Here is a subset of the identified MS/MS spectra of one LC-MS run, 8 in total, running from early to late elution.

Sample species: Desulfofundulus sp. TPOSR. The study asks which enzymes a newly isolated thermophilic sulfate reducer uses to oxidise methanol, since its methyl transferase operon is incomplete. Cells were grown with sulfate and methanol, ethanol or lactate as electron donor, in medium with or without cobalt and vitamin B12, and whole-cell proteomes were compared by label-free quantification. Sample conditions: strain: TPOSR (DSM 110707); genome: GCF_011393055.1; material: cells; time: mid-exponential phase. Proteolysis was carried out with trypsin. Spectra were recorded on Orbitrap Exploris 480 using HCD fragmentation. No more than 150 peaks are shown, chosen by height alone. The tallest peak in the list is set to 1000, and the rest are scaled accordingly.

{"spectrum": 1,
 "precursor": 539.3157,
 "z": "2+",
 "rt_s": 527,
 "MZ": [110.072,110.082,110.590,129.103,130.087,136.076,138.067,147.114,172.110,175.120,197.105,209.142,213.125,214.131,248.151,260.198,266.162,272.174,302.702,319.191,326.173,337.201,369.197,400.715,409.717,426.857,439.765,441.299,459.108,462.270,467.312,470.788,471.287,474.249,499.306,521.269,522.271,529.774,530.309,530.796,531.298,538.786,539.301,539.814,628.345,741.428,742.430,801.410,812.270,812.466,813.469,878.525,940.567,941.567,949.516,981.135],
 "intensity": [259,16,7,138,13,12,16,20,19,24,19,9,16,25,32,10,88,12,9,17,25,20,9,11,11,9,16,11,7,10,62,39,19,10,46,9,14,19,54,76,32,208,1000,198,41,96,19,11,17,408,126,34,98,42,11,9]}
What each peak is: {"175.12": "y1", "272.17": "y2", "499.31": "y4", "628.35": "y5", "741.43": "y6", "812.47": "y7", "940.57": "y8", "470.79": "y8(2+)", "266.16": "b2", "337.20": "b3", "462.27": "y8-17(2+)", "248.15": "b2-18", "319.19": "b3-18", "530.31": "prec-18(2+)", "530.80": "prec-17(2+)", "110.07": "imm(H)", "471.29": "y8(2+) isotope", "531.30": "prec-17(2+) isotope", "742.43": "y6 isotope", "813.47": "y7 isotope", "941.57": "y8 isotope"}
Best candidate: HKAIELNPR (confidence 99%)
Calculated monoisotopic mass: 1076.6091 Da | Intensity explained: 43% | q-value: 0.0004 | Protein match: Tetratricopeptide repeat-containing protein (SAMN02745219_00875, A0A1M6DA09) | Precursor neutral mass: 1076.617 Da

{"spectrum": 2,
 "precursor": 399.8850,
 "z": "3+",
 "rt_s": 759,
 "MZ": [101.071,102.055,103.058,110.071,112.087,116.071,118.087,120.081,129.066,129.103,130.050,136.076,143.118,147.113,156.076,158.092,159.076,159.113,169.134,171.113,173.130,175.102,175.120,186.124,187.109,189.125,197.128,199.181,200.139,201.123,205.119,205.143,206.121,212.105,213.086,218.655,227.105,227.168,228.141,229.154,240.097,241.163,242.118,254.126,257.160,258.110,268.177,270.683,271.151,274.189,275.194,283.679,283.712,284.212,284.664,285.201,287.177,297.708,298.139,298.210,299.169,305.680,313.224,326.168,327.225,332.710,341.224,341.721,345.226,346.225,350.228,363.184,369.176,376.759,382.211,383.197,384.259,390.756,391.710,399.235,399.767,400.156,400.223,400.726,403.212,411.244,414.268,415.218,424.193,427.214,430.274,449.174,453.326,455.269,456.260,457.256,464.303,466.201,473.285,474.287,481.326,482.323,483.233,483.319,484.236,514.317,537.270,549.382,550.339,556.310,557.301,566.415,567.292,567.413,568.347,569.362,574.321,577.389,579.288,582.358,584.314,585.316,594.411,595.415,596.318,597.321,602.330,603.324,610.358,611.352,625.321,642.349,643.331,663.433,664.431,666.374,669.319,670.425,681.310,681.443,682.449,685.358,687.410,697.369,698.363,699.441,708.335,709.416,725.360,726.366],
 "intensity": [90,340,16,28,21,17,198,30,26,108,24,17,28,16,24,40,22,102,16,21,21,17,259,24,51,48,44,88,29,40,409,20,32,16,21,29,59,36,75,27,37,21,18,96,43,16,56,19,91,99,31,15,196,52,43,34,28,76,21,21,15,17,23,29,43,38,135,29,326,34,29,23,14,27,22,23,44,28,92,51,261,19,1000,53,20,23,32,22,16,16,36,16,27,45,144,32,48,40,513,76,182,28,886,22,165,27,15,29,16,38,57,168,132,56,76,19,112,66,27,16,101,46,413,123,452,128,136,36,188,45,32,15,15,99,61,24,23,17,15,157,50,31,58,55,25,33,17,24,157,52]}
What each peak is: {"175.12": "y1", "274.19": "y2", "345.23": "y3", "473.29": "y4", "602.33": "y5", "271.15": "b2", "483.23": "b4", "242.12": "b4(2+)", "596.32": "b5", "725.36": "b6", "363.18": "b6(2+)", "427.21": "b7(2+)", "158.09": "y1-17", "257.16": "y2-17", "456.26": "y4-17", "584.31": "y5-18", "254.13": "b2-17", "466.20": "b4-17", "579.29": "b5-17", "708.34": "b6-17", "697.37": "a6", "101.07": "imm(Q)", "102.06": "imm(E)", "112.09": "imm(R-17)", "103.06": "imm(E) isotope", "275.19": "y2 isotope", "474.29": "y4 isotope", "484.24": "b4 isotope", "585.32": "y5-18 isotope", "597.32": "b5 isotope", "726.37": "b6 isotope"}
Best candidate: NRPDLEQAVR (confidence 99%)
Calculated monoisotopic mass: 1196.6262 Da | Intensity explained: 38% | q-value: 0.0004 | Precursor neutral mass: 1196.633 Da

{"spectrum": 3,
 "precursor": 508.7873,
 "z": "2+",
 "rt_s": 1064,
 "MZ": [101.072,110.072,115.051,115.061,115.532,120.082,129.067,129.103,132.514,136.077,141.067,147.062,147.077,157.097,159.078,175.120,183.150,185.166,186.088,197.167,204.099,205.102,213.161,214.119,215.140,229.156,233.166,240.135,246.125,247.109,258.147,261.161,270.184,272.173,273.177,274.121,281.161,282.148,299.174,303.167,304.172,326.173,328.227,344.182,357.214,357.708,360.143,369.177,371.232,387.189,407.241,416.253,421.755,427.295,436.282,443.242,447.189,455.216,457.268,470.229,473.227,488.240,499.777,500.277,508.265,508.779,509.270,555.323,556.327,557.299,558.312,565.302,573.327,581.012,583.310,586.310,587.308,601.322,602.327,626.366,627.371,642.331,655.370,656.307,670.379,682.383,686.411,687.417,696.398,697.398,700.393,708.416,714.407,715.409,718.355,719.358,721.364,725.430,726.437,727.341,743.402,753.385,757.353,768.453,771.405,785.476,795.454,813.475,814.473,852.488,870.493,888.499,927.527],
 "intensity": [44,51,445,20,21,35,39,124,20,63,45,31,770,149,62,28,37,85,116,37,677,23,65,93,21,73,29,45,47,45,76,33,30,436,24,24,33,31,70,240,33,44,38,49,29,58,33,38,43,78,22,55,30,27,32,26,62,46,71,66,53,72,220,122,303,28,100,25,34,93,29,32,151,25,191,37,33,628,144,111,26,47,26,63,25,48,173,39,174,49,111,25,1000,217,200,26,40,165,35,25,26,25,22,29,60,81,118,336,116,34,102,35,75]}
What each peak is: {"147.08": "y2", "204.10": "y3", "303.17": "y4", "416.25": "y5", "258.15": "b2", "387.19": "b3", "488.24": "b4", "601.32": "b5", "714.41": "b6", "357.71": "b6(2+)", "813.48": "b7", "407.24": "b7(2+)", "870.49": "b8", "927.53": "b9", "129.07": "y2-18", "186.09": "y3-18", "240.14": "b2-18", "369.18": "b3-18", "470.23": "b4-18", "583.31": "b5-18", "696.40": "b6-18", "852.49": "b8-18", "573.33": "a5", "686.41": "a6", "785.48": "a7", "499.78": "prec-18(2+)", "115.05": "GG internal", "129.10": "VG-28 internal", "157.10": "VG internal", "185.17": "IV-28 internal", "213.16": "IV internal", "214.12": "VGG internal", "215.14": "TI internal", "270.18": "IVG internal", "326.17": "ETI-18 internal", "328.23": "TII internal", "344.18": "ETI internal", "360.14": "EET internal", "427.30": "TIIV internal", "457.27": "ETII internal", "473.23": "EETI internal", "205.10": "y3 isotope", "304.17": "y4 isotope", "500.28": "prec-18(2+) isotope", "602.33": "b5 isotope", "687.42": "a6 isotope", "697.40": "b6-18 isotope", "715.41": "b6 isotope", "814.47": "b7 isotope"}
Best candidate: KEETIIVGGA (confidence 99%)
Calculated monoisotopic mass: 1015.5550 Da | Intensity explained: 68% | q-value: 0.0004 | Precursor neutral mass: 1015.560 Da

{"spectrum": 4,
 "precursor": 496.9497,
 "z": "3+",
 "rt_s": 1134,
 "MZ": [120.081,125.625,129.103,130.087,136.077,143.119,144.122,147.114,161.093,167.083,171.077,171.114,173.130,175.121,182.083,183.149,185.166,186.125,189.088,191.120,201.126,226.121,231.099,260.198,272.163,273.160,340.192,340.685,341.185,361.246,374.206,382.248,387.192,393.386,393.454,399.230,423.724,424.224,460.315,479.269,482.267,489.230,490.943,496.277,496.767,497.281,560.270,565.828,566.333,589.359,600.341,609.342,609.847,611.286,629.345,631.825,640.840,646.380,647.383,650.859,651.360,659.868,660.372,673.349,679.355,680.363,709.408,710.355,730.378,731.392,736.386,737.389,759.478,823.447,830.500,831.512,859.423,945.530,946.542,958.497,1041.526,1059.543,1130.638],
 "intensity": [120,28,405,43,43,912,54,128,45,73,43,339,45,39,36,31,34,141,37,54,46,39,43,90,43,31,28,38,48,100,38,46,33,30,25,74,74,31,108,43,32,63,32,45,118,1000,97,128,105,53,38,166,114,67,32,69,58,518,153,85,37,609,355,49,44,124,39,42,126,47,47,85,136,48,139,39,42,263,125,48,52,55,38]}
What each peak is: {"147.11": "y1", "260.20": "y2", "361.25": "y3", "460.32": "y4", "589.36": "y5", "646.38": "y6", "830.50": "y8", "945.53": "y9", "1130.64": "y11", "565.83": "y11(2+)", "609.34": "y12(2+)", "659.87": "y13(2+)", "709.41": "y14(2+)", "171.11": "b2", "272.16": "b3", "730.38": "b8", "129.10": "y1-18", "130.09": "y1-17", "600.34": "y12-18(2+)", "650.86": "y13-18(2+)", "341.19": "b4-18", "143.12": "a2", "490.94": "prec-18(3+)", "161.09": "TS-28 internal", "171.08": "TS-18 internal", "173.13": "VT-28 internal", "186.13": "GK internal", "189.09": "TS internal", "201.13": "VT internal", "273.16": "SGK internal", "374.21": "TSGK internal", "387.19": "GEVT internal", "144.12": "a2 isotope", "566.33": "y11(2+) isotope", "609.85": "y12(2+) isotope", "647.38": "y6 isotope", "651.36": "y13-18(2+) isotope", "660.37": "y13(2+) isotope"}
Best candidate: AVTSGKDAIGEVTLK (confidence 99%)
Calculated monoisotopic mass: 1487.8195 Da | Intensity explained: 62% | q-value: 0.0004 | Protein match: 2-isopropylmalate synthase (leuA, A0A1M6E579) | Precursor neutral mass: 1487.827 Da

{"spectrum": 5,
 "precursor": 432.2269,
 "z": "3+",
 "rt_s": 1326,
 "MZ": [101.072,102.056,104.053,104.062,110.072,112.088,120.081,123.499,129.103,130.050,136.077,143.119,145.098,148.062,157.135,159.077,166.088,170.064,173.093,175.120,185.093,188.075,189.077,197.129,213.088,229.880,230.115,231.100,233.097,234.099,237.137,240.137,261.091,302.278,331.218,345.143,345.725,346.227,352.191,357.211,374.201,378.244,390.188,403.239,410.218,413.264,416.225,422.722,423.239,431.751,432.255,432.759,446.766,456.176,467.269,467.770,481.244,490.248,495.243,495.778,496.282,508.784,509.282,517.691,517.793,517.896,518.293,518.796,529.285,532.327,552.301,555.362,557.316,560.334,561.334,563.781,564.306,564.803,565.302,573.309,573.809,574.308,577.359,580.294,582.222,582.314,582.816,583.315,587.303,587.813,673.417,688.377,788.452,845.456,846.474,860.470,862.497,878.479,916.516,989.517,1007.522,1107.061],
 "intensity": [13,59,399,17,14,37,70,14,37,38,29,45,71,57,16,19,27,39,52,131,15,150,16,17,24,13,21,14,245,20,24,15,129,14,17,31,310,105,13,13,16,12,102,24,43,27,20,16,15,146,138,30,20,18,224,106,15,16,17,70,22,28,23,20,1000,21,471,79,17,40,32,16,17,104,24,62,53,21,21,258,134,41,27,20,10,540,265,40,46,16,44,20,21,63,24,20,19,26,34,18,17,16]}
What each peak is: {"175.12": "y1", "331.22": "y2", "577.36": "y4", "345.73": "y5(2+)", "403.24": "y6(2+)", "862.50": "y7", "467.27": "y8(2+)", "517.79": "y9(2+)", "582.31": "y10(2+)", "261.09": "b2", "413.26": "y3-17", "560.33": "y4-17", "673.42": "y5-17", "788.45": "y6-17", "423.24": "y7-17(2+)", "508.78": "y9-18(2+)", "573.31": "y10-18(2+)", "233.10": "a2", "145.10": "TA-28 internal", "173.09": "TA internal", "213.09": "ET-18 internal", "230.12": "TAG internal", "231.10": "ET internal", "345.14": "TAGD internal", "102.06": "imm(E)", "104.05": "imm(M)", "112.09": "imm(R-17)", "120.08": "imm(F)", "234.10": "a2 isotope", "346.23": "y5(2+) isotope", "467.77": "y8(2+) isotope", "509.28": "y9-18(2+) isotope", "518.29": "y9(2+) isotope", "518.80": "y9(2+) 2nd isotope", "561.33": "y4-17 isotope", "573.81": "y10-18(2+) isotope", "574.31": "y10-18(2+) 2nd isotope", "582.82": "y10(2+) isotope", "583.32": "y10(2+) 2nd isotope"}
Best candidate: METAGDIFVRR (confidence 99%)
Calculated monoisotopic mass: 1293.6500 Da | Intensity explained: 72% | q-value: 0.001 | Protein match: PAS domain S-box-containing protein (SAMN02745219_02959, A0A1M6KRZ1) | Precursor neutral mass: 1293.659 Da

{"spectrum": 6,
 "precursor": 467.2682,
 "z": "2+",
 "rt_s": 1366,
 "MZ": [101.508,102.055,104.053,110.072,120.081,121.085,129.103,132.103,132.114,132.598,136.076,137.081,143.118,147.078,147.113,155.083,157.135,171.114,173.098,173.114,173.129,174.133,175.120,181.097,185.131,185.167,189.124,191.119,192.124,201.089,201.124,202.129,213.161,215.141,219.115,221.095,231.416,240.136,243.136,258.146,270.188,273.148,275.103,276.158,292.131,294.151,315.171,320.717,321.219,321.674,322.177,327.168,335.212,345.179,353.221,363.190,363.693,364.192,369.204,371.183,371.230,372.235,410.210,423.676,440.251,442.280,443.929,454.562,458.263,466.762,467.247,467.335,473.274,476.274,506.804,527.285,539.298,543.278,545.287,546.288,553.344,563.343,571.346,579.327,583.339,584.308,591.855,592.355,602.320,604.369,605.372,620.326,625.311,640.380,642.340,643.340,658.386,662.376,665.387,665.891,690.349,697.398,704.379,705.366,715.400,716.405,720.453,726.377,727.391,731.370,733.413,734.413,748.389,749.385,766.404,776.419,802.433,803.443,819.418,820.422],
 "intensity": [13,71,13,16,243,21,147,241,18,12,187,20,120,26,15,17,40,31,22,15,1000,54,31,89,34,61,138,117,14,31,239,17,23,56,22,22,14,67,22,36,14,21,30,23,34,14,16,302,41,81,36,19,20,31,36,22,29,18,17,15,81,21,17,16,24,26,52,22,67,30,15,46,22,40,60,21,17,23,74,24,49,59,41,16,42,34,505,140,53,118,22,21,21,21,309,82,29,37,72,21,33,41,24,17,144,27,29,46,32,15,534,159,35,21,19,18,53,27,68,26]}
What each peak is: {"132.10": "y1", "189.12": "y2", "276.16": "y3", "363.19": "y4", "476.27": "y5", "604.37": "y6", "733.41": "y7", "201.12": "b2", "458.26": "b4", "571.35": "b5", "658.39": "b6", "802.43": "b8", "171.11": "y2-18", "258.15": "y3-18", "345.18": "y4-18", "715.40": "y7-18", "440.25": "b4-18", "173.13": "a2", "215.14": "LE-28 internal", "243.14": "LE internal", "353.22": "LEK-18 internal", "371.23": "LEK internal", "102.06": "imm(E)", "174.13": "a2 isotope", "202.13": "b2 isotope", "372.24": "LEK internal isotope", "605.37": "y6 isotope", "716.41": "y7-18 isotope", "734.41": "y7 isotope", "803.44": "b8 isotope"}
Best candidate: SLEKLSSGL (confidence 99%)
Calculated monoisotopic mass: 932.5179 Da | Intensity explained: 43% | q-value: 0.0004 | Protein match: Flagellin (SAMN02745219_02768, A0A1M6K292) | Precursor neutral mass: 932.522 Da

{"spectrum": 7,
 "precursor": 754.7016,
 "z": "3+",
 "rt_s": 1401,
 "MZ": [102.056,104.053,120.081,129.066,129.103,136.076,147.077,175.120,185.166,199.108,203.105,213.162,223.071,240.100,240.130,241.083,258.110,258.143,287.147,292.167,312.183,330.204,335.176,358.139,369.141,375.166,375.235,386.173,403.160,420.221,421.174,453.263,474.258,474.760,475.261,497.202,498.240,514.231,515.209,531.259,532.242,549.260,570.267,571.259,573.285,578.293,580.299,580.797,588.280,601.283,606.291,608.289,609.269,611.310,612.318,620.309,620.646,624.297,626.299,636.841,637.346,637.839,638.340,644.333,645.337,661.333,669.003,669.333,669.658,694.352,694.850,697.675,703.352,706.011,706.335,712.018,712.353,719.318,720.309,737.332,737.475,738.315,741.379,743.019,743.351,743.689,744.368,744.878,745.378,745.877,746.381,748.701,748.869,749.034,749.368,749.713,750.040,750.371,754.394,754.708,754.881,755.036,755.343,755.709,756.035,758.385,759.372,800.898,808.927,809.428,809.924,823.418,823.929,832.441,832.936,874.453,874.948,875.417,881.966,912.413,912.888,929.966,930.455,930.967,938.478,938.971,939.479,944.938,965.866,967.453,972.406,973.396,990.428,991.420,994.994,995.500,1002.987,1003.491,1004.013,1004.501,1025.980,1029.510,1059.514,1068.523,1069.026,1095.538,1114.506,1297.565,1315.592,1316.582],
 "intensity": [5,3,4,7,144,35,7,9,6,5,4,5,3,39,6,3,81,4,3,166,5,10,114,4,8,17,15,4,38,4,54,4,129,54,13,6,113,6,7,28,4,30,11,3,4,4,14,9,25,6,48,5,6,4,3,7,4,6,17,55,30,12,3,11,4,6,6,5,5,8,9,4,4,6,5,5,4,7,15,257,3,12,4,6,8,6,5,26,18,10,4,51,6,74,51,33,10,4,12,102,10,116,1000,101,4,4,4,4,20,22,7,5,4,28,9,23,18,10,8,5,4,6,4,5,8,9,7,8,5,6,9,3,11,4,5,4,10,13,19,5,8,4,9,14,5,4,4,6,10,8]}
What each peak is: {"175.12": "y1", "375.24": "y3", "644.33": "y6", "474.26": "y8(2+)", "580.30": "y10(2+)", "636.84": "y11(2+)", "694.35": "y12(2+)", "744.88": "y13(2+)", "808.93": "y14(2+)", "874.45": "y15(2+)", "938.48": "y16(2+)", "1002.99": "y17(2+)", "669.00": "y17(3+)", "258.11": "b2", "515.21": "b4", "990.43": "b8", "1315.59": "b11", "929.97": "y16-17(2+)", "240.10": "b2-18", "241.08": "b2-17", "369.14": "b3-18", "497.20": "b4-18", "972.41": "b8-18", "973.40": "b8-17", "1297.57": "b11-18", "102.06": "a1", "748.70": "prec-18(3+)", "104.05": "imm(M)", "120.08": "imm(F)", "474.76": "y8(2+) isotope", "475.26": "y8(2+) 2nd isotope", "580.80": "y10(2+) isotope", "637.35": "y11(2+) isotope", "645.34": "y6 isotope", "669.33": "y17(3+) isotope", "694.85": "y12(2+) isotope", "745.38": "y13(2+) isotope", "745.88": "y13(2+) 2nd isotope", "746.38": "y13(2+) 3rd isotope", "749.03": "prec-18(3+) isotope", "749.37": "prec-18(3+) 2nd isotope", "809.43": "y14(2+) isotope", "809.92": "y14(2+) 2nd isotope", "874.95": "y15(2+) isotope", "938.97": "y16(2+) isotope", "939.48": "y16(2+) 2nd isotope", "1003.49": "y17(2+) isotope"}
Best candidate: EQEQMKTDIPDFRPGDTVR (confidence 99%)
Calculated monoisotopic mass: 2261.0746 Da | Intensity explained: 24% | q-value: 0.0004 | Protein match: Large ribosomal subunit protein bL19 (rplS, A0A1M6KV44) | Precursor neutral mass: 2261.083 Da

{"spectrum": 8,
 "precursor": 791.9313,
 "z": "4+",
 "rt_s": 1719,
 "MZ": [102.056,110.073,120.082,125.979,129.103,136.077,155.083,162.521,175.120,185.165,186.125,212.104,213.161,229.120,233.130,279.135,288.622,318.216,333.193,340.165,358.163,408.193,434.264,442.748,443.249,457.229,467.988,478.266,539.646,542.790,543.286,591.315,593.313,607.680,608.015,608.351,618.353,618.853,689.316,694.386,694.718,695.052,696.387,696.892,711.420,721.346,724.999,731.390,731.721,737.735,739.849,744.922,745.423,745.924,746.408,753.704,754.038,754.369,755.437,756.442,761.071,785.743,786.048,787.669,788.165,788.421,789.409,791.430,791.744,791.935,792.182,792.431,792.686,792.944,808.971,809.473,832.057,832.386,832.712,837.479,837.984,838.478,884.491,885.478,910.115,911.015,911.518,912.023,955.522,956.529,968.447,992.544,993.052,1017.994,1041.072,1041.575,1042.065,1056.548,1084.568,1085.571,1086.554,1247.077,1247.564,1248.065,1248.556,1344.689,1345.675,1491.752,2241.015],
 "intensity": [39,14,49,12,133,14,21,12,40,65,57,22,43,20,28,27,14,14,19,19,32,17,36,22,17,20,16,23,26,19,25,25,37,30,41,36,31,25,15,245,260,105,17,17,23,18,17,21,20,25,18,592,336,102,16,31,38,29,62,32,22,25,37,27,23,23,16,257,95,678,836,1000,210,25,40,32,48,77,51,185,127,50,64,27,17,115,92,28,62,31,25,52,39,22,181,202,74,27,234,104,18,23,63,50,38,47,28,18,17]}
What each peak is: {"175.12": "y1", "711.42": "y6", "434.26": "y7(2+)", "618.35": "y11(2+)", "696.39": "y13(2+)", "744.92": "y14(2+)", "808.97": "y15(2+)", "539.65": "y15(3+)", "837.48": "y16(2+)", "911.02": "y17(2+)", "607.68": "y17(3+)", "992.54": "y18(2+)", "1041.07": "y19(2+)", "694.39": "y19(3+)", "761.07": "y21(3+)", "543.29": "b5", "755.44": "b7", "884.49": "b8", "442.75": "b8(2+)", "955.52": "b9", "478.27": "b9(2+)", "1084.57": "b10", "542.79": "b10(2+)", "591.32": "b11(2+)", "1344.69": "b12", "1491.75": "b13", "787.67": "prec-17(4+)", "791.94": "prec(4+)", "155.08": "PG internal", "185.17": "LV-28 internal", "186.13": "GK internal", "213.16": "LV internal", "229.12": "VE internal", "333.19": "FGK internal", "408.19": "PYF internal", "593.31": "PYFGK internal", "102.06": "imm(E)", "120.08": "imm(F)", "136.08": "imm(Y)", "443.25": "b8(2+) isotope", "608.02": "y17(3+) isotope", "608.35": "y17(3+) 2nd isotope", "618.85": "y11(2+) isotope", "694.72": "y19(3+) isotope", "695.05": "y19(3+) 2nd isotope", "696.89": "y13(2+) isotope", "745.42": "y14(2+) isotope", "745.92": "y14(2+) 2nd isotope", "756.44": "b7 isotope", "792.18": "prec(4+) isotope", "792.43": "prec(4+) 2nd isotope", "792.69": "prec(4+) 3rd isotope", "809.47": "y15(2+) isotope", "837.98": "y16(2+) isotope", "838.48": "y16(2+) 2nd isotope", "911.52": "y17(2+) isotope", "912.02": "y17(2+) 2nd isotope", "956.53": "b9 isotope", "993.05": "y18(2+) isotope", "1041.58": "y19(2+) isotope", "1085.57": "b10 isotope"}
Best candidate: SRGIELVEAEPYFGKPGVPGVDRPPTQLR (confidence 99%)
Calculated monoisotopic mass: 3163.6778 Da | Intensity explained: 80% | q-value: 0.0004 | Protein match: 2-oxoglutarate ferredoxin oxidoreductase subunit alpha (SAMN02745219_02100, A0A1M6HUB1) | Precursor neutral mass: 3163.696 Da